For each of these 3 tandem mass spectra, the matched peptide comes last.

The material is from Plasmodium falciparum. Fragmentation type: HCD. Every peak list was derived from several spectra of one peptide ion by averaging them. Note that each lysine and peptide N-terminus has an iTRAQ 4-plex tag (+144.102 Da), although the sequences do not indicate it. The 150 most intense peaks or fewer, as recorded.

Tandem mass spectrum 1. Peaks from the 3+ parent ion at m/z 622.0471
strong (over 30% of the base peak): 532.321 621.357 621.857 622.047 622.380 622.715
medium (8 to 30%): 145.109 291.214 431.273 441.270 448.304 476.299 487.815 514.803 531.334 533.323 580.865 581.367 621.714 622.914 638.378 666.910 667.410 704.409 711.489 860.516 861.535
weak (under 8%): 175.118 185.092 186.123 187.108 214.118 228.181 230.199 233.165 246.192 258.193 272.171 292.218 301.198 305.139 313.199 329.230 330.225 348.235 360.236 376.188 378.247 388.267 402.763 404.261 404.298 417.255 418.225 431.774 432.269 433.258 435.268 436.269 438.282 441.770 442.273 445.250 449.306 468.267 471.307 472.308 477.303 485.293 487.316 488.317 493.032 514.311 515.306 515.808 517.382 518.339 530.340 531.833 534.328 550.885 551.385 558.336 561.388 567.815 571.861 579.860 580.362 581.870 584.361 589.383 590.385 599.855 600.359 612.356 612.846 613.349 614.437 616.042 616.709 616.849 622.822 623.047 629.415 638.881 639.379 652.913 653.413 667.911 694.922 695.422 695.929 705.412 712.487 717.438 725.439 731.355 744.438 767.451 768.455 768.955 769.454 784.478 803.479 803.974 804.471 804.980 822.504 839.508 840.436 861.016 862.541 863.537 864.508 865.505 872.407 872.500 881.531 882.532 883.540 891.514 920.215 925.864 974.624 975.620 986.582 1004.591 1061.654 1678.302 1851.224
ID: LAFIDVSIGKPGSK
Confidence: 99%
Fragment matches: y1 = 291.214; y2 = 378.247; y3 = 435.268; y4 = 532.321; y5^2 = 402.763; y6 = 861.535; y6^2 = 431.273; y7 = 974.624; y7^2 = 487.815; y8 = 1061.654; y8^2 = 531.334; y9^2 = 580.865; y10^2 = 638.378; y11^2 = 694.922; y12^2 = 768.455; y13^2 = 803.974; b1 = 258.193; b2 = 329.230; b3 = 476.299; b4 = 589.383; b5 = 704.409; b6 = 803.479; b10^2 = 666.910; y2-H2O = 360.236; y3-H2O = 417.255; y4-H2O = 514.311; y9-H2O^2 = 571.861; b7-H2O = 872.500; a1 = 230.199; a3 = 448.304; a4 = 561.388; p-H2O^3 = 616.042; p^3 = 622.047; VS internal = 187.108; GK internal = 330.225; FID internal = 376.188; SIGK internal = 530.340; cleaved tag = 145.109; y1 isotope = 292.218; y6^2 isotope = 431.774; y6^2 2nd isotope = 432.269; y3 isotope = 436.269; a3 isotope = 449.306; b3 isotope = 477.303; y7^2 isotope = 488.317; y8^2 isotope = 531.833; y4 isotope = 533.323; y4 2nd isotope = 534.328; y9^2 isotope = 581.367; y9^2 2nd isotope = 581.870; b4 isotope = 590.385; p^3 isotope = 622.380; p^3 2nd isotope = 622.715; p^3 3rd isotope = 623.047; y10^2 isotope = 638.881; y10^2 2nd isotope = 639.379; b10^2 isotope = 667.410; b10^2 2nd isotope = 667.911; y11^2 isotope = 695.422; y11^2 2nd isotope = 695.929; b5 isotope = 705.412; y12^2 isotope = 768.955; y12^2 2nd isotope = 769.454; y13^2 isotope = 804.471; y13^2 2nd isotope = 804.980; y6 isotope = 862.541; y6 2nd isotope = 863.537; y7 isotope = 975.620

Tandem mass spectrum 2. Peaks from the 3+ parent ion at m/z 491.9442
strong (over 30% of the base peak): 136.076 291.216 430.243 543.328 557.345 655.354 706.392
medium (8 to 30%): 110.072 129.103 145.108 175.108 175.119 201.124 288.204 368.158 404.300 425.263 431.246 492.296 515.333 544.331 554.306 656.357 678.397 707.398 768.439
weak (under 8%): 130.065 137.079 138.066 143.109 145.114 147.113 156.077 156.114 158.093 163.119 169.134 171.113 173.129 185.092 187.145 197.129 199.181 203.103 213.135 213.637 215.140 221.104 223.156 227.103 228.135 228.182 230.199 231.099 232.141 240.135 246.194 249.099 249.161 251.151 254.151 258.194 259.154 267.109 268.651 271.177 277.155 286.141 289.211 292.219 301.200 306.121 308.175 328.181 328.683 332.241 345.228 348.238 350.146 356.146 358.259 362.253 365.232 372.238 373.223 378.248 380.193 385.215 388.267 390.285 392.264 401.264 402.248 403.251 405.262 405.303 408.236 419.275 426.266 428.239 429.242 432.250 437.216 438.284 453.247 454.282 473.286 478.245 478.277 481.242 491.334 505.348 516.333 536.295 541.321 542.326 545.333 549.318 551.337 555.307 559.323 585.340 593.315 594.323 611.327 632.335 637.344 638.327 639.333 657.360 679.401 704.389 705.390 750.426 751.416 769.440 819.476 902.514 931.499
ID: IGDLYITEHLR
Confidence: 99%
Fragment matches: y1 = 175.119; y2 = 288.204; y3 = 425.263; y3^2 = 213.135; y4 = 554.306; y5 = 655.354; y5^2 = 328.181; y6 = 768.439; y7 = 931.499; b1 = 258.194; b3 = 430.243; b4 = 543.328; b5 = 706.392; b6 = 819.476; y1-NH3 = 158.093; y2-NH3 = 271.177; y3-NH3 = 408.236; y4-H2O = 536.295; y4-H2O^2 = 268.651; y5-H2O = 637.344; y5-NH3 = 638.327; y6-H2O = 750.426; y6-NH3 = 751.416; b7-H2O = 902.514; a1 = 230.199; a3 = 402.248; a4 = 515.333; a5 = 678.397; IT-CO internal = 187.145; IT-H2O internal = 197.129; TE-CO internal = 203.103; IT internal = 215.140; HL-CO internal = 223.156; TE internal = 231.099; EH-H2O internal = 249.099; LY-CO internal = 249.161; HL internal = 251.151; EH internal = 267.109; LY internal = 277.155; GDL internal = 286.141; TEH-H2O internal = 350.146; TEH internal = 368.158; EHL internal = 380.193; ITEH internal = 481.242; imm(H) = 110.072; imm(Y) = 136.076; cleaved tag = 145.108; imm(Y) isotope = 137.079; y3^2 isotope = 213.637; y2 isotope = 289.211; y5^2 isotope = 328.683; a3 isotope = 403.251; y3 isotope = 426.266; b3 isotope = 431.246; b3 2nd isotope = 432.250; a4 isotope = 516.333; b4 isotope = 544.331; b4 2nd isotope = 545.333; y4 isotope = 555.307; y5-NH3 isotope = 639.333; y5 isotope = 656.357; y5 2nd isotope = 657.360; a5 isotope = 679.401; b5 isotope = 707.398; y6 isotope = 769.440

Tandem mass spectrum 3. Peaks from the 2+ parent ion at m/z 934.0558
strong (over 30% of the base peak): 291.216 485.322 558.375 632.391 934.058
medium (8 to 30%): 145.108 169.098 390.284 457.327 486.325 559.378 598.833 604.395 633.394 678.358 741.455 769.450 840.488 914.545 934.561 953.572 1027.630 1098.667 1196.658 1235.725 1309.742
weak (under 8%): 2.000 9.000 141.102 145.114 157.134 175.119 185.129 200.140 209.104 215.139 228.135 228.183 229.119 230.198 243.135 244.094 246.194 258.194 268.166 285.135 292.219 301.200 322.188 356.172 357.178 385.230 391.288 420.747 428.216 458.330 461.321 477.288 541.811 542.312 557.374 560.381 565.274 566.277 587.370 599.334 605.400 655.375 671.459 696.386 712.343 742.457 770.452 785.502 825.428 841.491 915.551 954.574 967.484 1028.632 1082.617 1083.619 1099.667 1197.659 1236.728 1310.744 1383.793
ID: LNLFHAIENIPAVK
Confidence: 99%
Fragment matches: y1 = 291.216; y2 = 390.284; y3 = 461.321; y4 = 558.375; y5 = 671.459; y6 = 785.502; y7 = 914.545; y8 = 1027.630; y9 = 1098.667; y10 = 1235.725; b1 = 258.194; b3 = 485.322; b4 = 632.391; b5 = 769.450; b6 = 840.488; b7 = 953.572; b7^2 = 477.288; b8 = 1082.617; b8^2 = 541.811; b9 = 1196.658; b9^2 = 598.833; b10 = 1309.742; b10^2 = 655.375; a1 = 230.198; a3 = 457.327; a4 = 604.395; a5 = 741.455; p^2 = 934.058; PA-CO internal = 141.102; AI-CO internal = 157.134; PA internal = 169.098; AI internal = 185.129; NL-CO internal = 200.140; HA internal = 209.104; IE-CO internal = 215.139; NL internal = 228.135; IE internal = 243.135; EN internal = 244.094; PAV internal = 268.166; FH internal = 285.135; HAI internal = 322.188; FHA internal = 356.172; IEN internal = 357.178; AIEN internal = 428.216; cleaved tag = 145.108; y1 isotope = 292.219; y2 isotope = 391.288; a3 isotope = 458.330; b3 isotope = 486.325; b8^2 isotope = 542.312; y4 isotope = 559.378; y4 2nd isotope = 560.381; b9^2 isotope = 599.334; a4 isotope = 605.400; b4 isotope = 633.394; a5 isotope = 742.457; b5 isotope = 770.452; b6 isotope = 841.491; y7 isotope = 915.551; p^2 isotope = 934.561; b7 isotope = 954.574; y8 isotope = 1028.632; b8 isotope = 1083.619; y9 isotope = 1099.667; b9 isotope = 1197.659; y10 isotope = 1236.728; b10 isotope = 1310.744